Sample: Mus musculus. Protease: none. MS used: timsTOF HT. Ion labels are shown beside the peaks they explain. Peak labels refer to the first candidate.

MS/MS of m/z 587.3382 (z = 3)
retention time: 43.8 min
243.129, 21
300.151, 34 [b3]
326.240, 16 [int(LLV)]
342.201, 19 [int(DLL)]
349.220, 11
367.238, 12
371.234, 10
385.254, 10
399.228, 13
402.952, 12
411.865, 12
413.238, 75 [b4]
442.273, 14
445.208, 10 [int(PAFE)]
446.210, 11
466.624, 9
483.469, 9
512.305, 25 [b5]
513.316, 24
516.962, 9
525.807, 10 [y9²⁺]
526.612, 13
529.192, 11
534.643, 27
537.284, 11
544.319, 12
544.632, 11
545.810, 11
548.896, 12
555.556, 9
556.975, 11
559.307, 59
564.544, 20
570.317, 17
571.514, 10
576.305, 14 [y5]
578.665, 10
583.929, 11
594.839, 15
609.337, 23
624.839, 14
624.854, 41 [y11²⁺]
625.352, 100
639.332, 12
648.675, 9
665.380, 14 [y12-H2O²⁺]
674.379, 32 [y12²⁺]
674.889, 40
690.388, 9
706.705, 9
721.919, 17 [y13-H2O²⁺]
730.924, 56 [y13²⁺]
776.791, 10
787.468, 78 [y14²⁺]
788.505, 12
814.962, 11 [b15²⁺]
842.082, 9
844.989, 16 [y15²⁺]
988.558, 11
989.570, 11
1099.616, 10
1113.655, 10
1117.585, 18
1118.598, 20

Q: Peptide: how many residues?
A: Number of residues: 16.

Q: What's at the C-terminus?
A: L/I = leucine or isoleucine.

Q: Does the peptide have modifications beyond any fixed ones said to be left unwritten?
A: No modification to report.

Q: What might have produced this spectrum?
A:
- ADLLVPTKAKFPAFEL | very high